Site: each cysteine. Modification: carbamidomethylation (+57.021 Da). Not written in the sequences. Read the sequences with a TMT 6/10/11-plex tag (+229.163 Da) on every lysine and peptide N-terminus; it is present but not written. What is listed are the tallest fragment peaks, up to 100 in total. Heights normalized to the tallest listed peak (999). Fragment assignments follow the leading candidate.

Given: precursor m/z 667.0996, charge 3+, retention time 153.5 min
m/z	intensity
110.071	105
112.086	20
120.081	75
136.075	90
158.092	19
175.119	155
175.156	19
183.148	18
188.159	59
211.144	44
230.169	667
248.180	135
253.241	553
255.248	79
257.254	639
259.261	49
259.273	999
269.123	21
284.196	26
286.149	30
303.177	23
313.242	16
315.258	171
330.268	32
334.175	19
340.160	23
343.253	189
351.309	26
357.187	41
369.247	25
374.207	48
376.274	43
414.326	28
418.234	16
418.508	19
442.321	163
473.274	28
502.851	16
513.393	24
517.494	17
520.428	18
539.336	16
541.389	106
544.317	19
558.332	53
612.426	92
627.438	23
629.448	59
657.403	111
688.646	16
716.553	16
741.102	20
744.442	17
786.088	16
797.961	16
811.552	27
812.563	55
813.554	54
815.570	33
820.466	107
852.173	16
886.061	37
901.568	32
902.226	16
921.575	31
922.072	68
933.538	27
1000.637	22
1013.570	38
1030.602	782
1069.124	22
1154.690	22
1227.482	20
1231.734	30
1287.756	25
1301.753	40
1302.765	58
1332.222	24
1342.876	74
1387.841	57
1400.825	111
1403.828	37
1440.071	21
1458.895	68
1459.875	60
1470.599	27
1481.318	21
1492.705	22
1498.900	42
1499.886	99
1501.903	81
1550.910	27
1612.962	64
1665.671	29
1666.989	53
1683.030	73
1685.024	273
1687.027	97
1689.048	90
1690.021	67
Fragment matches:
112.09 → imm. R-NH3
136.08 → imm. Y
158.09 → y1-NH3
175.12 → y1
230.17 → whole tag
284.20 → internal VAL
286.15 → y2-NH3
303.18 → y2
315.26 → a1
334.18 → internal YVA
343.25 → b1
357.19 → y3-NH3
374.21 → internal PLY
414.33 → a2
442.32 → b2
473.27 → internal PLYV
513.39 → a3
541.39 → b3
558.33 → y5
612.43 → b4
627.44 → internal VVAK
657.40 → y6
820.47 → y7
1013.57 → y9-NH3
1030.60 → y9
1342.88 → b8
1458.90 → y11
Best match: IVVAKPLYVALAQR
Reliability: 0.99
Chemical formula: C89[13C]8H165N21[15N]2O21
Monoisotopic mass: 1998.2759 Da
Precursor error: +0.5 ppm
Backbone bonds with an ion: 10 of 13
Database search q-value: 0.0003
Source protein: Polyadenylate-binding protein (MGAL_10B050146, A0A8B6FFL0)
Position in protein: 420-433
Taxon: Mytilus galloprovincialis
Neutral mass: 1998.277 Da
Stretches of unproven order: P6-L7, A10-A12

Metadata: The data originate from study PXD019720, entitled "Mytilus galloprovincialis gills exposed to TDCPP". Derived from Mytilus galloprovincialis. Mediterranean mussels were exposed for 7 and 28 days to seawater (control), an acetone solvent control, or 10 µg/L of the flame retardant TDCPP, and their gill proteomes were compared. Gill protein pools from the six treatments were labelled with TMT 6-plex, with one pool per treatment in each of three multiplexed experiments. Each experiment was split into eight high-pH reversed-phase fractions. Sample conditions: run type: fraction series; material: gills; mixed conditions: control, solvent control (acetone) and TDCPP 10 µg/L at 7 and 28 days; extract: high pH reversed-phase peptide fraction; fraction: fraction 8. The proteins underwent trypsin digestion. Which instrument? LTQ Orbitrap Elite.